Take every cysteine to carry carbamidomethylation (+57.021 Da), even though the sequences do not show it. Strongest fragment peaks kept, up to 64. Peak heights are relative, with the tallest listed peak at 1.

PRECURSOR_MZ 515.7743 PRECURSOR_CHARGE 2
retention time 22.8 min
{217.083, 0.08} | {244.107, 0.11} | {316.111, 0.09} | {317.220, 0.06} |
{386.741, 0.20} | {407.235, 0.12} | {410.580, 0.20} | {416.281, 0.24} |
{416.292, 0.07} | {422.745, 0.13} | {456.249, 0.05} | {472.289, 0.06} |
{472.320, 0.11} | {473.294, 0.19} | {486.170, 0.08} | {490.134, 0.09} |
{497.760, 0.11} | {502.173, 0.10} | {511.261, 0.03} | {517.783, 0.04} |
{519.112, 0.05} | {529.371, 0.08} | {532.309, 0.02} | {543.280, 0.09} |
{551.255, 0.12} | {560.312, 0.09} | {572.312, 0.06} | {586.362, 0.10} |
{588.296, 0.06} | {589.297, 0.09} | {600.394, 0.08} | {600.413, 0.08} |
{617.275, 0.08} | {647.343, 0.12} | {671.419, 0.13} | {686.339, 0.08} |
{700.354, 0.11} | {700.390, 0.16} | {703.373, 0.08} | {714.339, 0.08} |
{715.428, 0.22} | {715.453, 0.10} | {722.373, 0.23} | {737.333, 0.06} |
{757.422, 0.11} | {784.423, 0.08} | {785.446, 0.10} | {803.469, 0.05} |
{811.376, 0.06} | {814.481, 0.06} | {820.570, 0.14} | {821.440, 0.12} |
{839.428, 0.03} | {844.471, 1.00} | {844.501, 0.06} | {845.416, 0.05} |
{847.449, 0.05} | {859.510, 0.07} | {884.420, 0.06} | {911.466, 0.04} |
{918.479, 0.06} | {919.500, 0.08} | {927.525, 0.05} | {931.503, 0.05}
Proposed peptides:
#1 DAEDALVGLK (near certain, 99%)
Molecular formula: C44H75N11O17
Explained intensity: 30%
Cleavages seen: 7 of 9
Precursor neutral mass: 1029.534 Da
Residues the ladder does not order: D1-A2, G8-L9
Assignments: 316.111: b3, 317.220: y3, 416.292: y4, 422.745: y8(2+), 502.173: b5, 529.371: y5, 600.413: y6, 686.339: a7, 714.339: b7, 715.428: y7, 844.471: y8, 884.420: b9

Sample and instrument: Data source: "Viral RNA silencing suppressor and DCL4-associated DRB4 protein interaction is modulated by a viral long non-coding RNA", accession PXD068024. The sample comes from Nicotiana benthamiana. Conditions of this sample: material: leaf; treatment: TurboID-EYFP-p14 (bait); extract: streptavidin enrichment of biotinylated proteins; dose: 200 µM biotin; time: 40 h post-infiltration plus 6 h biotin; method: timsTOF Pro 2, DDA. Protease used: trypsin.